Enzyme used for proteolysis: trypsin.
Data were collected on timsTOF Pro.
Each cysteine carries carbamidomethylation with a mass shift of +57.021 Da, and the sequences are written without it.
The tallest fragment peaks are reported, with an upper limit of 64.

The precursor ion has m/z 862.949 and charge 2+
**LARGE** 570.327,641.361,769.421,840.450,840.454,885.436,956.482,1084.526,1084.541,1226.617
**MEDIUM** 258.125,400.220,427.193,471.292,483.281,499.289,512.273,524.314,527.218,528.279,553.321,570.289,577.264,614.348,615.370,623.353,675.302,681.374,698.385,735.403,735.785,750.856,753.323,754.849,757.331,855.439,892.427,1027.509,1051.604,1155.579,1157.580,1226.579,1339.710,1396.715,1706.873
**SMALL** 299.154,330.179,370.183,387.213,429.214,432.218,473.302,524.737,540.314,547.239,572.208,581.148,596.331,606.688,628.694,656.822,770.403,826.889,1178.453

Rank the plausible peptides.
TGVAGLAAGAAPLGADQER
Confidence: 0.99

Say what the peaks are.
| m/z | ion |
|---|---|
| 432.218 | y3 |
| 471.292 | a6 |
| 499.289 | b6 |
| 547.239 | y4 |
| 570.327 | b7 |
| 623.353 | b8-H2O |
| 641.361 | b8 |
| 675.302 | y6 |
| 698.385 | b9 |
| 769.421 | b10 |
| 840.454 | b11 |
| 885.436 | y8 |
| 956.482 | y9 |
| 1027.509 | y10 |
| 1084.541 | y11 |
| 1155.579 | y12 |
| 1226.617 | y13 |
| 1339.710 | y14 |
| 1396.715 | y15 |

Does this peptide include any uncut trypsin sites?
None present.

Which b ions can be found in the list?
b6, b7, b8, b9, b10 and b11.

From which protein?
histidine kinase (kdpD, A0A0H3C8H5), residues 608 to 626.

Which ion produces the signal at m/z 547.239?
The peak at m/z 547.239 belongs to y4, i.e. the last 4 residues (DQER), charge 1+.